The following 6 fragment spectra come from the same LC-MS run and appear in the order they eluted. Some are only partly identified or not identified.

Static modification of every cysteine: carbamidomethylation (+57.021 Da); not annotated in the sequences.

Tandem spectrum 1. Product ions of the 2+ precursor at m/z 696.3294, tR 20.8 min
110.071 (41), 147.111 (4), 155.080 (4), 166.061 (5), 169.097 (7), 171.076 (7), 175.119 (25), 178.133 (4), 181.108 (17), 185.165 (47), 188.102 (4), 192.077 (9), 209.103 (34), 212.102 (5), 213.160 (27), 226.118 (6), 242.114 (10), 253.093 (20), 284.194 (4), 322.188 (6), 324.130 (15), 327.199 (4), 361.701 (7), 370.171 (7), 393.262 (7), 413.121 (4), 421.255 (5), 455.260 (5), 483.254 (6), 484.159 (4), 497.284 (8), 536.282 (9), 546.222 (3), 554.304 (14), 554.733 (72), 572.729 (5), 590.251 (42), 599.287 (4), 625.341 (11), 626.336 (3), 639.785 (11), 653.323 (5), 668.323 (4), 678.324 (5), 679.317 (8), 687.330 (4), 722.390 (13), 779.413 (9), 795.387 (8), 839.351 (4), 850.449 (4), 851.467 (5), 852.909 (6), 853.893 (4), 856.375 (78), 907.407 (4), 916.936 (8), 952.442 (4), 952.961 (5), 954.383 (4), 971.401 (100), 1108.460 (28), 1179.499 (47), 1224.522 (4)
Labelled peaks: 110.071 is immonium H, 175.119 is y1, 181.108 is int(AH-CO), 185.165 is a2, 209.103 is int(AH), 212.102 is int(PN), 213.160 is b2, 253.093 is int(HD), 284.194 is b3, 322.188 is y2, 324.130 is int(AHD), 393.262 is a4, 413.121 is int(HDC), 421.255 is b4, 484.159 is int(AHDC), 536.282 is b5, 546.222 is y8-NH3^2, 554.733 is y8^2, 590.251 is y9^2, 599.287 is y4, 639.785 is y10^2, 679.317 is y5-NH3, 687.330 is precursor-H2O^2, 839.351 is y6-NH3, 856.375 is y6, 907.407 is b8, 954.383 is y7-NH3, 971.401 is y7, 1108.460 is y8, 1179.499 is y9
Putative IDs: {"LVAHDCPNYFR": "99%"}

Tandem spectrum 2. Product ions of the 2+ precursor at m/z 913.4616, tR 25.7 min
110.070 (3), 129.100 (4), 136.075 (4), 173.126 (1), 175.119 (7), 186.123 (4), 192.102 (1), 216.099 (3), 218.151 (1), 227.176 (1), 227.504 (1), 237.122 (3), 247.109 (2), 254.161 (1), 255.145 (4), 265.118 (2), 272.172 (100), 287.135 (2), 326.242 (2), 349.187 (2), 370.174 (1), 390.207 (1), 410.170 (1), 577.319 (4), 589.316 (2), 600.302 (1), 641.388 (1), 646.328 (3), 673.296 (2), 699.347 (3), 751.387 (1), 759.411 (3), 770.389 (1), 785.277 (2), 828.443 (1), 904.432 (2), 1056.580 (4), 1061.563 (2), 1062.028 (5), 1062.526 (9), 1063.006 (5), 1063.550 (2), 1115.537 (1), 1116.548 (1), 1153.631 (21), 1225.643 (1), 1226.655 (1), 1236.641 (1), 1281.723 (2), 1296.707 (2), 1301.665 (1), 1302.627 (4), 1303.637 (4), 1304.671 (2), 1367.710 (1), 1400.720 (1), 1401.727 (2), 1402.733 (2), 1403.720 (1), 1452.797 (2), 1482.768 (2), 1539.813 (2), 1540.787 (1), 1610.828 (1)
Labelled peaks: 175.119 is y1, 216.099 is b2, 287.135 is b3, 390.207 is y4, 577.319 is y12^2, 646.328 is y7, 673.296 is b7, 759.411 is y8, 770.389 is y16^2, 1056.580 is y11, 1153.631 is y12, 1610.828 is y17
Putative IDs: {"SQASGNQPPSILGQAGSAR": "99%"}

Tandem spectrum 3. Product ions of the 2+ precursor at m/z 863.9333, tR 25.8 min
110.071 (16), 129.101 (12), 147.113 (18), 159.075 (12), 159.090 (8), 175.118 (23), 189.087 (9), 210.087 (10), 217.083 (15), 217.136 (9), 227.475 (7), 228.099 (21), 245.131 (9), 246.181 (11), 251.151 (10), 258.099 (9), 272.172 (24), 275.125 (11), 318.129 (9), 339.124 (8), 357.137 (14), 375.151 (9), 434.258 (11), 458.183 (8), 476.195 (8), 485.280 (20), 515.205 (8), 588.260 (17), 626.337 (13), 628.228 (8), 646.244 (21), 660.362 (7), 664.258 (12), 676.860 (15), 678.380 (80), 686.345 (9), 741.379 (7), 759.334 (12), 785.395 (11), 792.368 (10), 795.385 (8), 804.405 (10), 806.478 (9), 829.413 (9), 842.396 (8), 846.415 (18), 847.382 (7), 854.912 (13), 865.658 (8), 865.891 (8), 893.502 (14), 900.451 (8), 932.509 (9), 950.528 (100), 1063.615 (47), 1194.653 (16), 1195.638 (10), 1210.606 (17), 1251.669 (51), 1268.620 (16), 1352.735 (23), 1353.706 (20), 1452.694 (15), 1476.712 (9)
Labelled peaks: 129.101 is y1-H2O, 147.113 is y1, 159.075 is b2, 189.087 is int(TS), 217.083 is int(SE), 217.136 is int(MI-CO), 228.099 is b3-H2O, 245.131 is int(MI), 246.181 is y2, 318.129 is int(TSE), 357.137 is b4-H2O, 375.151 is b4, 434.258 is y4, 458.183 is b5-H2O, 476.195 is b5, 515.205 is b6-H2O, 626.337 is y12^2, 646.244 is b7-H2O, 660.362 is y6-H2O, 664.258 is b7, 676.860 is y13^2, 678.380 is y6, 741.379 is y14^2, 759.334 is b8-H2O, 806.478 is y7, 893.502 is y8, 932.509 is y9-H2O, 950.528 is y9, 1063.615 is y10, 1194.653 is y11, 1251.669 is y12, 1352.735 is y13
Putative IDs: {"GTSETGMIGSKPFSTVK": "99%"}

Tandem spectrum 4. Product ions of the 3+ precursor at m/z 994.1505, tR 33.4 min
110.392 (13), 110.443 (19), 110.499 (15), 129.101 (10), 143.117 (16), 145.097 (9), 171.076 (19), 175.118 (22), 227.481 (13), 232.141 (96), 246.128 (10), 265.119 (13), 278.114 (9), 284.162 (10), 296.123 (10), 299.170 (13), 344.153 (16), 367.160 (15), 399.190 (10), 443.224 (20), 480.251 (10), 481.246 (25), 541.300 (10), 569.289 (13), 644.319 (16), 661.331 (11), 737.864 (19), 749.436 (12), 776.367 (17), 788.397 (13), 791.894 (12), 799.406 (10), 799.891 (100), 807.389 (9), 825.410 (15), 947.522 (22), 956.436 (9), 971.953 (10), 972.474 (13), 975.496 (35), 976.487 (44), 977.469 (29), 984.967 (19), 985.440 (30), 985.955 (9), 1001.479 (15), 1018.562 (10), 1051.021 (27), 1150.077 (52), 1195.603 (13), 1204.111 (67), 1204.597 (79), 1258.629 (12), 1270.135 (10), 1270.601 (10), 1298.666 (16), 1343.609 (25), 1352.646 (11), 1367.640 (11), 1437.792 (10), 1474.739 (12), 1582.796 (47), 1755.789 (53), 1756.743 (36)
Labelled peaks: 129.101 is y1-H2O, 344.153 is b4, 443.224 is b5, 791.894 is y14^2, 1195.603 is y22-NH3^2, 1204.111 is y22^2, 1258.629 is y11, 1352.646 is b26-NH3^2, 1582.796 is y14
Putative IDs: {"SGAQVMPPESEATLPVQAQSEDNEKPLK": "60%", "another sequence or form": "40%"}

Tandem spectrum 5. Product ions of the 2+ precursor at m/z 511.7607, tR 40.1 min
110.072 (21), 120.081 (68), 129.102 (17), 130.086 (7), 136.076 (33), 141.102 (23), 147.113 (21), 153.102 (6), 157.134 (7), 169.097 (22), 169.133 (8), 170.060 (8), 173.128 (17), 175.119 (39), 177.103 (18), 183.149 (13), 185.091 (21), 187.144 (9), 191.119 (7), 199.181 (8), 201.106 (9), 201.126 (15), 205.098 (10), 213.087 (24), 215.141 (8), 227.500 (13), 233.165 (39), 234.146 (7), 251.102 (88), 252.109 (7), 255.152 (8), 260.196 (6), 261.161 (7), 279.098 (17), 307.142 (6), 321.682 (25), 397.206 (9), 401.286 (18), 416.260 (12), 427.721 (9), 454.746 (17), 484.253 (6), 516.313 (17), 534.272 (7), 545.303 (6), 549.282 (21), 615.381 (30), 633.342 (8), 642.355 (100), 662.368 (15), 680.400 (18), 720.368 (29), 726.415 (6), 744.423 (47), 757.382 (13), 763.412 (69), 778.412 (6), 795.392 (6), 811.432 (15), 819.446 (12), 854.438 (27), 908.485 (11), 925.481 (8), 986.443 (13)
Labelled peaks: 136.076 is immonium Y, 175.119 is y1, 251.102 is a2, 279.098 is b2, 401.286 is y3, 516.313 is y4, 615.381 is y5, 726.415 is y6-H2O, 744.423 is y6
Putative IDs: {"DYEVDLLR": "99%"}

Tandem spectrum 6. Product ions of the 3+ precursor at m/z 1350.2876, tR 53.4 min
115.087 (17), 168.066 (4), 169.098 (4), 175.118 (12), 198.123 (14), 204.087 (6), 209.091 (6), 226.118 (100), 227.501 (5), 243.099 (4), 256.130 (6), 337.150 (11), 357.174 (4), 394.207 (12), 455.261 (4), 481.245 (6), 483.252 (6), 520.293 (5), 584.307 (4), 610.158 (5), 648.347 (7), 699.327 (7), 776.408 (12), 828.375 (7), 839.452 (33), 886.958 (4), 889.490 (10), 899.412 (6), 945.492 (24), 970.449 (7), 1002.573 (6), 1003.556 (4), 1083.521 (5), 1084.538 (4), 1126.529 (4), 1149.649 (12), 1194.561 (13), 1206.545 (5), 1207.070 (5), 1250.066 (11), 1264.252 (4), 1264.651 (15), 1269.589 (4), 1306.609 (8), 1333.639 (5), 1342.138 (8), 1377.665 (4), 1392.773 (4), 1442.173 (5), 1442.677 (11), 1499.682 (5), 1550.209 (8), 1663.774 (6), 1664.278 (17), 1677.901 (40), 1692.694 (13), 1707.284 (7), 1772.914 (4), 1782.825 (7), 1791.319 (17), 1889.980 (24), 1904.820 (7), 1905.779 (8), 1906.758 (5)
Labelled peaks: 169.098 is int(PA), 175.118 is y1, 198.123 is int(PQ-CO), 226.118 is int(PQ), 243.099 is b2, 256.130 is int(PAS), 394.207 is int(PQPA), 483.252 is int(PASGGL), 520.293 is y4, 648.347 is y5, 776.408 is y6, 839.452 is y14^2, 889.490 is y7, 945.492 is y16^2, 1002.573 is y8, 1126.529 is y19^2, 1149.649 is y9, 1206.545 is y20^2, 1250.066 is y21^2, 1264.651 is y10, 1269.589 is y35^3, 1306.609 is y22^2, 1333.639 is y23-NH3^2, 1342.138 is y23^2, 1377.665 is y24^2, 1392.773 is y11, 1442.173 is y25^2, 1442.677 is y25^2 13C, 1499.682 is y26^2, 1550.209 is y27^2, 1663.774 is y30^2, 1664.278 is y30^2 13C, 1677.901 is y14, 1707.284 is y31^2, 1782.825 is y33-NH3^2, 1791.319 is y33^2, 1889.980 is y16
Putative IDs: {"[+42.0106]-AEPQPASGGLTDEAALSCCSDPDPSTKDFLLQQTMLR": "99%"}

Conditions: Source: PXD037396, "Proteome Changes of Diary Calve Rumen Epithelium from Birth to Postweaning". Species of origin: Bos taurus. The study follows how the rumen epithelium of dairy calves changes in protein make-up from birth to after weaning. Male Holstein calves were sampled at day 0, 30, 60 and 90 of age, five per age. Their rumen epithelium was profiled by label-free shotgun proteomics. Experimental condition: strain: Holstein; material: rumen epithelium. Digestion protease: trypsin. Instrument = Q Exactive HF; fragmentation = HCD.